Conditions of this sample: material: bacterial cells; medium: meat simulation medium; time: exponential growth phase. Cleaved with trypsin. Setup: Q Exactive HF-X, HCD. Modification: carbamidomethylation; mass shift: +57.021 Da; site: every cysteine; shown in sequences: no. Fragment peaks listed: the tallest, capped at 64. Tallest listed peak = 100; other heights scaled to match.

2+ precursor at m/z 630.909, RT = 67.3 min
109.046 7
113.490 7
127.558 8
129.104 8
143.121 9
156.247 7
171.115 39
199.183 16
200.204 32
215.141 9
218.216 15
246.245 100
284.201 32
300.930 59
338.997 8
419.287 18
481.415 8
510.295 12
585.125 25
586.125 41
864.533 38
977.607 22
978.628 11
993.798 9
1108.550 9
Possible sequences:
#1 VALIGALLSLYK (prob. 0.90)
Modifications: none
Monoisotopic mass: 1259.7853 Da
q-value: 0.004
From protein: Putative hemin transport system permease protein HrtB (RAK27_06175, A0AAW9JSI2)
Protein positions: 337-348
Taxon: Carnobacterium maltaromaticum
Measured neutral mass: 1259.803 Da
Peak labels:
510.295  y4
864.533  y8
977.607  y9
171.115  b2
284.201  b3
129.104  y1-H2O
143.121  a2